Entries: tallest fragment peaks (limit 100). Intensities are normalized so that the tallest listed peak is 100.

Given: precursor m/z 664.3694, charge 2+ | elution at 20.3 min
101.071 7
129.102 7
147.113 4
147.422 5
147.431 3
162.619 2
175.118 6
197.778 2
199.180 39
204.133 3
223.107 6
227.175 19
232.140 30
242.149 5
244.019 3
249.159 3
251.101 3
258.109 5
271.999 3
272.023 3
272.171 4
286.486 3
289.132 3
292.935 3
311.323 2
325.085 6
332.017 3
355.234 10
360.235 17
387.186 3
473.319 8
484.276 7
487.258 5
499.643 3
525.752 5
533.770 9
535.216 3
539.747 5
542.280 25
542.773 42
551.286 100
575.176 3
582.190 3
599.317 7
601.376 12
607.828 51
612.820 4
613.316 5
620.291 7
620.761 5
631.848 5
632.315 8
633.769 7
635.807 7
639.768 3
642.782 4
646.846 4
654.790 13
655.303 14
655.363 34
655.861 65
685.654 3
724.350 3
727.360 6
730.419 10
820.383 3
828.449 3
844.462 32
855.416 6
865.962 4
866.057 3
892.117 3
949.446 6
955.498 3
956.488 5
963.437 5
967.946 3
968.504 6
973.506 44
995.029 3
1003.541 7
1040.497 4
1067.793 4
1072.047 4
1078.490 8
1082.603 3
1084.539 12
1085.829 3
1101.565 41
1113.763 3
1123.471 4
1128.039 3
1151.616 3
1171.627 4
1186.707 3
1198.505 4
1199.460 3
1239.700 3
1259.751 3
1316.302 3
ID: LLQENEQLKGR (confident, 99%)
Error: -1.0 ppm | Precursor neutral mass: 1326.724 Da | Order not fixed by the main ion series: none
Assigned peaks: 101.071: imm(Q), 175.118: y1, 199.180: a2, 227.175: b2, 232.140: y2, 242.149: int LQ, 258.109: int QE, 355.234: b3, 360.235: y3, 473.319: y4, 484.276: b4, 487.258: y8++, 542.280: y9-H2O++, 542.773: y9-NH3++, 551.286: y9++, 599.317: y10-NH3++, 601.376: y5, 607.828: y10++, 655.363: precursor-H2O++, 655.861: precursor-NH3++, 727.360: b6, 730.419: y6, 844.462: y7, 855.416: b7, 955.498: y8-H2O, 968.504: b8, 973.506: y8, 1084.539: y9-NH3, 1101.565: y9

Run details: Sample details: run type: standard. Spectra were acquired by HCD fragmentation. Material: synthetic peptides.